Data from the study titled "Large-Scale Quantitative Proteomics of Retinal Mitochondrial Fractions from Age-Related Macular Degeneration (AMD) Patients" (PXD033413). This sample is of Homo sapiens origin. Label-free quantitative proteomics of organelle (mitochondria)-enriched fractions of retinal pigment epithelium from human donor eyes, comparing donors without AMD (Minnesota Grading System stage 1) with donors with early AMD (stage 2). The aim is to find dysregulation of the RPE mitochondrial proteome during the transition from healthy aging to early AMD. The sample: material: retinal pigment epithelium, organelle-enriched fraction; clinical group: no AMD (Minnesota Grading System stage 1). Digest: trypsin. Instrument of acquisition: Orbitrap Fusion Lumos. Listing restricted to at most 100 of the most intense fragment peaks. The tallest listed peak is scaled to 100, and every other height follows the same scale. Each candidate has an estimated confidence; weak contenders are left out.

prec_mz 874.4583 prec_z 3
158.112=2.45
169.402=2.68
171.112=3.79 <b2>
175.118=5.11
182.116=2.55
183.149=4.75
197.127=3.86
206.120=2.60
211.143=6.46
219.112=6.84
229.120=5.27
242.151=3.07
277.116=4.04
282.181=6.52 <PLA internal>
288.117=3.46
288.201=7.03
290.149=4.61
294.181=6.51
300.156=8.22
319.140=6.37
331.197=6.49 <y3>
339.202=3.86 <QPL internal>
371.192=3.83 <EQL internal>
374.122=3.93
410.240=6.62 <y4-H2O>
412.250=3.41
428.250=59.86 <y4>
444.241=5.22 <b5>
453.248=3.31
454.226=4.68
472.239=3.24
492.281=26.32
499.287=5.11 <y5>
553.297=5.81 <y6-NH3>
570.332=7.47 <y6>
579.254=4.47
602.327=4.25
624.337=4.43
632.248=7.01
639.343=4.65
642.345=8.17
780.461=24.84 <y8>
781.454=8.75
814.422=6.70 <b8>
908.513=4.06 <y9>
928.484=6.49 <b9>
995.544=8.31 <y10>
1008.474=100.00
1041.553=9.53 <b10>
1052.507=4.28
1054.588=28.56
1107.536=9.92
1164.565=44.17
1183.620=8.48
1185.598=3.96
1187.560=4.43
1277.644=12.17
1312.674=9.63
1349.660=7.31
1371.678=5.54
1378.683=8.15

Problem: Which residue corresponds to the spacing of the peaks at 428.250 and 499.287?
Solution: Between the peaks lies a gap of 71.037, matching alanine (A), for which the residue mass is 71.037.

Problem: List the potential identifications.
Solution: VASSVEQLNIIEDEVSQPLAAPPSK [very strong]

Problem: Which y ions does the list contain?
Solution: y3, y4, y5, y6, y8, y9 and y10.

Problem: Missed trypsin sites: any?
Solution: No site was missed.